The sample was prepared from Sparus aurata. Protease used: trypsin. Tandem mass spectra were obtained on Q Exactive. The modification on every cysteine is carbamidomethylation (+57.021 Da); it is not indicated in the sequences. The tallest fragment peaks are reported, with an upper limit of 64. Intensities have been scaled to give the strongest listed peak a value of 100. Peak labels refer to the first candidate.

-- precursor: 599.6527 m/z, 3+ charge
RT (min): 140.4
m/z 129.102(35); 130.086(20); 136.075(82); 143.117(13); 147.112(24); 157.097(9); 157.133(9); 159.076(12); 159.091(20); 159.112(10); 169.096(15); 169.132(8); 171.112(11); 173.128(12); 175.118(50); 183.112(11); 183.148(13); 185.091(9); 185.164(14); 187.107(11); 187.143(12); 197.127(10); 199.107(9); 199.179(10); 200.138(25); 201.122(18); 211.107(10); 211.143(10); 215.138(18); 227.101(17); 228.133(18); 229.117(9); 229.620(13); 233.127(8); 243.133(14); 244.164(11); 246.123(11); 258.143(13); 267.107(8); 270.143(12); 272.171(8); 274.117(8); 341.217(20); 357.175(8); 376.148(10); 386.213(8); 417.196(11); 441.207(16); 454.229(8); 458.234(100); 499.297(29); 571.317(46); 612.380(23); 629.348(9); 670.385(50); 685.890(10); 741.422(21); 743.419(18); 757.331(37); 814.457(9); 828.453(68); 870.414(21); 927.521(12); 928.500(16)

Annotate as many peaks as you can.
175.118: y1 +R; 458.234: y4 +PAD; 229.620: y4 2+; 571.317: y5 +L; 670.385: y6 +V; 741.422: y7 +A; 828.453: y8 +S; 927.521: y9 +V; 229.117: b2 +LD; 357.175: b3 +Q; 757.331: b7; 870.414: b8 +L; 441.207: y4-NH3; 211.107: b2-H2O; 201.122: a2; 258.143: int. VSA

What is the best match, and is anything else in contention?
LDQEAEALVSAVLPADR
ID confidence: firm

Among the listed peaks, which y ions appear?
y1, y4, y5, y6, y7, y8 and y9.

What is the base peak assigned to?
m/z 458.234: y4, the last 4 residues (PADR), charge 1+.

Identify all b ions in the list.
b2, b3, b7 and b8.

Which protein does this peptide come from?
Serine/threonine-protein phosphatase 2A activator (PTPA, A0A671VC13), residues 114 to 130.